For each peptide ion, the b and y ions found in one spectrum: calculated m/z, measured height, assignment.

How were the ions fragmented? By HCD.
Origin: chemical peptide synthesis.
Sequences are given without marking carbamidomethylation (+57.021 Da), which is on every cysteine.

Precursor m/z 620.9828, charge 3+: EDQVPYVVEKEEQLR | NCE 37
175.12 15 y1
245.08 6 b2
288.20 5 y2
373.14 23 b3
401.72 7 y6 2+
416.26 15 y3
466.25 6 y7 2+
472.20 2 b4
515.78 15 y8 2+
545.30 22 y4
565.31 24 y9 2+
646.85 19 y10 2+
674.35 44 y5
695.37 68 y11 2+
744.91 4 y12 2+
802.44 56 y6
931.48 79 y7
1030.55 100 y8
1129.62 50 y9
1292.68 17 y10
1389.74 11 y11

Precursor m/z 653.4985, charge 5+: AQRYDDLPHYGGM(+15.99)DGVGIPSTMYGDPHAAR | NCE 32
175.12 17 y1
200.10 3 b2
227.63 11 y4 2+
246.16 6 y2
276.16 58 y5 2+
317.19 13 y3
356.20 2 b3
362.18 4 y7 2+
431.71 4 b7 2+
434.87 16 y12 3+
443.71 10 y8 2+
454.25 9 y4
507.56 4 b13 3+
509.23 7 y9 2+
545.90 7 b14 3+
548.76 12 b9 2+
551.30 100 y5
559.76 7 y10 2+
564.91 6 b15 3+
603.27 6 y11 2+
634.29 12 b5
651.80 72 y12 2+
658.80 10 b11 2+
687.32 22 b12 2+
708.34 6 y13 2+
723.35 36 y7
749.32 31 b6
760.83 18 b13 2+
801.36 5 y23 3+
846.86 59 b15 2+
862.41 26 b7
886.42 37 y8
896.39 15 b16 2+
924.90 60 b17 2+
959.46 4 b8
981.44 6 b18 2+
1017.46 13 y9
1073.49 3 b20 2+
1096.52 11 b9
1118.50 6 y10
1205.54 5 y11
1259.58 6 b10

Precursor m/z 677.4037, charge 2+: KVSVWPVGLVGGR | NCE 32
175.12 12 y1
228.17 7 b2
289.16 2 y3
315.20 3 b3
377.73 2 y8 2+
388.23 2 y4
414.27 8 b4
470.77 4 y9 2+
558.34 6 y6
600.35 8 b5
657.40 4 y7
754.46 100 y8
796.47 2 b7
940.54 51 y9
1039.60 8 y10
1126.64 51 y11
1225.71 14 y12

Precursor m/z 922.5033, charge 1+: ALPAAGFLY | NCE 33
182.08 4 y1
185.13 11 b2
282.18 33 b3
295.17 33 y2
353.22 33 b4
424.26 28 b5
442.23 5 y3
481.28 48 b6
499.26 2 y4
570.29 7 y5
628.35 96 b7
641.33 3 y6
738.38 100 y7
741.43 12 b8
851.47 2 y8

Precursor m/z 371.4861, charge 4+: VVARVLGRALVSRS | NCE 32
106.05 3 y1
199.14 2 b2
262.15 1 y2
281.17 1 y5 2+
349.18 5 y3
353.22 1 y10 3+
394.74 1 y7 2+
423.25 6 y8 2+
426.28 1 b4
428.93 64 y12 3+
448.25 10 y4
461.96 100 y13 3+
479.79 7 y9 2+
518.34 3 b10 2+
529.33 12 y10 2+
561.34 6 y5
632.37 6 y6

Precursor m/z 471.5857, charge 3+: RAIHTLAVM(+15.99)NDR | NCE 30
175.12 25 y1
228.15 1 b2
239.65 65 b4 2+
276.12 1 y4 2+
290.17 100 b5 2+
325.65 11 y5 2+
341.23 35 b3
346.71 29 b6 2+
361.17 1 y6 2+
382.23 54 b7 2+
404.19 16 y3
417.71 1 y7 2+
431.77 5 b8 2+
478.29 60 b4
505.28 3 b9 2+
551.22 41 y4
579.34 22 b5
619.82 1 b11 2+
650.29 37 y5
692.42 6 b6
721.33 80 y6
763.46 10 b7
834.41 22 y7
862.53 1 b8
935.46 6 y8

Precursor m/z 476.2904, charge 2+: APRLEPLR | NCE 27
169.10 4 b2
175.12 88 y1
325.20 9 b3
332.69 16 b6 2+
385.26 83 y3
389.23 6 b7 2+
392.25 18 y6 2+
438.28 4 b4
440.77 9 y7 2+
514.30 8 y4
567.32 100 b5
627.38 25 y5
664.38 4 b6
777.46 71 b7